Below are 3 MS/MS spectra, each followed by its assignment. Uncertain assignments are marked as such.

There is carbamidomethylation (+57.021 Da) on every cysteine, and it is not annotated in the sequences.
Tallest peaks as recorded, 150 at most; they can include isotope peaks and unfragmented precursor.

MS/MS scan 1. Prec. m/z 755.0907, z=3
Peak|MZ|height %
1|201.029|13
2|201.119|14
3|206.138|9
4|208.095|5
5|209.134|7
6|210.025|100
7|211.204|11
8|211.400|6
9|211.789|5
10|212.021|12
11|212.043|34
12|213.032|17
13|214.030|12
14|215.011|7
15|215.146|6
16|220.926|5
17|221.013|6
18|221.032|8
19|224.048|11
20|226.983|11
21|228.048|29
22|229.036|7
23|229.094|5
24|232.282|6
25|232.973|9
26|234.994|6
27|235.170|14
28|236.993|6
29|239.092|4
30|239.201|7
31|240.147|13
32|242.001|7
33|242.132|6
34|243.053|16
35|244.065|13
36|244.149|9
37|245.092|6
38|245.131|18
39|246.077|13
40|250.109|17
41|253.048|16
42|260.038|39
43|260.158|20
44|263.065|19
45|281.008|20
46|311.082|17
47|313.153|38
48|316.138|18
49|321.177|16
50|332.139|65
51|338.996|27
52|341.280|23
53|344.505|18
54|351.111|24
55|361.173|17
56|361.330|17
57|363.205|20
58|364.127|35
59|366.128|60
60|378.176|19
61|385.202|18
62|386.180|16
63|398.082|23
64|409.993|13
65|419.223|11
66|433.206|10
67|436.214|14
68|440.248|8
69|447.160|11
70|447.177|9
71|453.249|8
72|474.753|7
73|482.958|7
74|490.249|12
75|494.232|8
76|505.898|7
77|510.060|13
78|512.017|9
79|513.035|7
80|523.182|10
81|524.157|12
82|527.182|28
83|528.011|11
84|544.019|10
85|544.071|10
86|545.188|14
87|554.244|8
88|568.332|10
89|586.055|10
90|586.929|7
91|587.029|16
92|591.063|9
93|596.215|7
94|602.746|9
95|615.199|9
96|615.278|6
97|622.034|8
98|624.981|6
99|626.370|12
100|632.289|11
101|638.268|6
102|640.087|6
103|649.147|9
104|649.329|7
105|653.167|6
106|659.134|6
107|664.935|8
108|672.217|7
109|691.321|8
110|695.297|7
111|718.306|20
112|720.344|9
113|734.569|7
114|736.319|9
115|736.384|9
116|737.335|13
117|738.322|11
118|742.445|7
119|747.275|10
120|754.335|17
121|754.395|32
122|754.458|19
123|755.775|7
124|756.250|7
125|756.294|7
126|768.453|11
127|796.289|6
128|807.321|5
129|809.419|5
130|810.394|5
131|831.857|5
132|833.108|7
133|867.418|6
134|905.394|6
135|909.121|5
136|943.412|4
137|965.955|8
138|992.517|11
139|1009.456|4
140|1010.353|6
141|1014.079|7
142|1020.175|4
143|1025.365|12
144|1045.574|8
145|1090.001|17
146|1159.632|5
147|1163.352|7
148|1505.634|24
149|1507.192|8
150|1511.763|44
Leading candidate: none found

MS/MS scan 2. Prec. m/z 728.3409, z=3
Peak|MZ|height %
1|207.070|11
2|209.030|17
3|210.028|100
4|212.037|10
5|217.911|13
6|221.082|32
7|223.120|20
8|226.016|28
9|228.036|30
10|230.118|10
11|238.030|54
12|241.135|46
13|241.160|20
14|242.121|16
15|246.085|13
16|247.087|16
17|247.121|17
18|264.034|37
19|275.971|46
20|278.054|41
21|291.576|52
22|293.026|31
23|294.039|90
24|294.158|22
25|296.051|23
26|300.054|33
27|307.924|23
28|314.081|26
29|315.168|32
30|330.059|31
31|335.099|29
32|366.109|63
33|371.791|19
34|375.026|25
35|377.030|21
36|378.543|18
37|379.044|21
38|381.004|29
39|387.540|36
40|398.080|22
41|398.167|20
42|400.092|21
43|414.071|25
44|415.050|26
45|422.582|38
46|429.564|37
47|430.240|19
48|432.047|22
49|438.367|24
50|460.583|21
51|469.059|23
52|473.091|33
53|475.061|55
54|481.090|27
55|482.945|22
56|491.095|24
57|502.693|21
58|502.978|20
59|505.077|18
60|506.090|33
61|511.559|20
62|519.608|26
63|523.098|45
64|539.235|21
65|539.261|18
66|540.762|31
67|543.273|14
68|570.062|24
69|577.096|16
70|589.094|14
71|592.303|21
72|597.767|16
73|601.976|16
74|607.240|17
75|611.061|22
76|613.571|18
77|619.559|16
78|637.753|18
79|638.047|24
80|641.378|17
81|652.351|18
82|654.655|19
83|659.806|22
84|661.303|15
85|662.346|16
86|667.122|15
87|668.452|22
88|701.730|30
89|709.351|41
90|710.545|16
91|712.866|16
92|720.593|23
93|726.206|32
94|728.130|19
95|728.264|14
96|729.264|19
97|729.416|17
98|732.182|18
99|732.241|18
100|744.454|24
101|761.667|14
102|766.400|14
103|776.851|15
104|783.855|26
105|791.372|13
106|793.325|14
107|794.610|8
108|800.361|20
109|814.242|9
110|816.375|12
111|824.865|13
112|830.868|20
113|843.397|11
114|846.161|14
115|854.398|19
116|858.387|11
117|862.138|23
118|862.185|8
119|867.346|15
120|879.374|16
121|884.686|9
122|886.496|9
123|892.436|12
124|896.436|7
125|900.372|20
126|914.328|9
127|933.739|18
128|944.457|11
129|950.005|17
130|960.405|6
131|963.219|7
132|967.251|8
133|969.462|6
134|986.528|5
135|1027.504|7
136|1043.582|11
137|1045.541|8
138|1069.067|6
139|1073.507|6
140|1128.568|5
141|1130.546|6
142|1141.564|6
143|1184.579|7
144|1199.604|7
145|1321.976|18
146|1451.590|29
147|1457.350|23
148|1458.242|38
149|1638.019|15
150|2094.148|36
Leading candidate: NHSVTLNTDQEQYNQTYK
Est. probability: 0.35
Alternative assignments: none found
Matched peaks: b5 = 539.26, b6 = 652.35, y6 = 816.38, y7 = 944.46, y8 = 1073.51

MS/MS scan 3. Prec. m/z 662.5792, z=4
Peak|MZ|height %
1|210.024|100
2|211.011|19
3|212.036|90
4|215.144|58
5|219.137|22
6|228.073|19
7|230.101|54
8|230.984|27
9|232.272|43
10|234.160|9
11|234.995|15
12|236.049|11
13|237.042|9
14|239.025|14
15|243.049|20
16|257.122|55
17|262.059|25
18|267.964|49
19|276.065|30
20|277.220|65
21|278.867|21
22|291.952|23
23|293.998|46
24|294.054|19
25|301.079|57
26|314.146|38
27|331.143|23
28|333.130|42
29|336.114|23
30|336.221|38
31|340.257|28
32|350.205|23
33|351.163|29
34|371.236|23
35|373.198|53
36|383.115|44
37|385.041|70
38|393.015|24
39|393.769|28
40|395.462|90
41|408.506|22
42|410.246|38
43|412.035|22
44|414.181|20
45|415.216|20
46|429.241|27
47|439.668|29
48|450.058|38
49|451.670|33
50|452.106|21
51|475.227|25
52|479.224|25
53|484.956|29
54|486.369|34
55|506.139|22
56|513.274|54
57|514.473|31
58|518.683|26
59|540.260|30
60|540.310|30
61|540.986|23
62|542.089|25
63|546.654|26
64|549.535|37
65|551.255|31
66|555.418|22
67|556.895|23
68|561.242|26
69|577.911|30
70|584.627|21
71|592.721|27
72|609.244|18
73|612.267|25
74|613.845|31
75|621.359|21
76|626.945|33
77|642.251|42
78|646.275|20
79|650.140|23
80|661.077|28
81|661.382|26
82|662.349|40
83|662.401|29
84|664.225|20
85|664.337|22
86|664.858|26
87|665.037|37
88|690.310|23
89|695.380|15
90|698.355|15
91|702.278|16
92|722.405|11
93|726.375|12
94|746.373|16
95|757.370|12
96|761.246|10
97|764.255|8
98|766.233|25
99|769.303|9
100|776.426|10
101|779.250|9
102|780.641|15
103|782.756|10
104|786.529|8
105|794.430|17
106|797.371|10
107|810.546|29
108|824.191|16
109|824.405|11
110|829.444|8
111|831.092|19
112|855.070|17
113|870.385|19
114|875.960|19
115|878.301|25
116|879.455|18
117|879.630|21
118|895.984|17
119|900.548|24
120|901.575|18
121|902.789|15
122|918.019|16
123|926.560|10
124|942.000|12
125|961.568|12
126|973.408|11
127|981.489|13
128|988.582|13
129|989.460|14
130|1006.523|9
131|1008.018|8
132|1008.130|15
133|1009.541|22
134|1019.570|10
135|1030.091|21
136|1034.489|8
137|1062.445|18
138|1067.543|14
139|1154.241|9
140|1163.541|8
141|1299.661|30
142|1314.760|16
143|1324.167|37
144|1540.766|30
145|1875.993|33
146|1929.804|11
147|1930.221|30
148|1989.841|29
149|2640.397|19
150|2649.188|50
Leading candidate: DCSSVDDVVTGAQQDGIDWILLIK
Est. probability: 0.55
Alternative assignments: none found
Matched peaks: b2 = 276.07, y4 = 486.37, b6 = 664.23, b7-18 = 761.25, y14-18^2 = 776.43, b7 = 779.25, y7 = 900.55

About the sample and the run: This sample is of Saccharomyces cerevisiae origin. Proteins were digested with trypsin. Instrument for these spectra: impact II. Processing: isotope clusters collapsed and converted to charge 1; other peaks left as measured.